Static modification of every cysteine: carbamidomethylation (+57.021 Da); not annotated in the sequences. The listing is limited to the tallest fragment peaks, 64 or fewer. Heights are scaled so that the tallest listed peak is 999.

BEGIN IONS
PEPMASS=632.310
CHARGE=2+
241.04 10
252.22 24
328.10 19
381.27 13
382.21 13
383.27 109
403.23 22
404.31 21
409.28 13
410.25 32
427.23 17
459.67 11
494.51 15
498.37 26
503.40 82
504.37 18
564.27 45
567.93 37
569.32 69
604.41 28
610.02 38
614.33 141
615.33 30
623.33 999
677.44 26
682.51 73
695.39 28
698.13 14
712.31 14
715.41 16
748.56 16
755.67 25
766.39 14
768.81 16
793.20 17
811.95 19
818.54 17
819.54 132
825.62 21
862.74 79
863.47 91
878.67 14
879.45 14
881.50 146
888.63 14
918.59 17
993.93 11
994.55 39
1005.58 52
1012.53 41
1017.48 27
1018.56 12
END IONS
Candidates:
#1 EESVHLADMPK[Label:13C(6)15N(2)] (99%)
Molecular formula: C47[13C]6H86N12[15N]2O19S | Calculated monoisotopic mass: 1262.6056 Da | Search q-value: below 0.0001 | Source protein: Isoleucine--tRNA ligase (ileS, A6QG93) | Residues: 776-786 | Protein's organism: Staphylococcus aureus
Matched peaks: 252.22 (y2), 383.27 (y3), 498.37 (y4), 569.32 (y5), 682.51 (y6), 819.54 (y7), 410.25 (y7++), 1005.58 (y9), 503.40 (y9++), 567.93 (y10++), 695.39 (b6), 881.50 (b8), 1012.53 (b9), 564.27 (b5-H2O), 677.44 (b6-H2O), 863.47 (b8-H2O), 994.55 (b9-H2O), 623.33 (parent-H2O++)

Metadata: Taxonomy: Staphylococcus aureus subsp. aureus str. Newman. Experimental condition: strain: Newman; material: cells; medium: chemically defined medium without methionine; treatment: methionine addition after methionine deprivation; dose: 10 mM methionine. The digesting enzyme was trypsin. Fragments were measured at unit resolution, so match them within 0.5 m/z.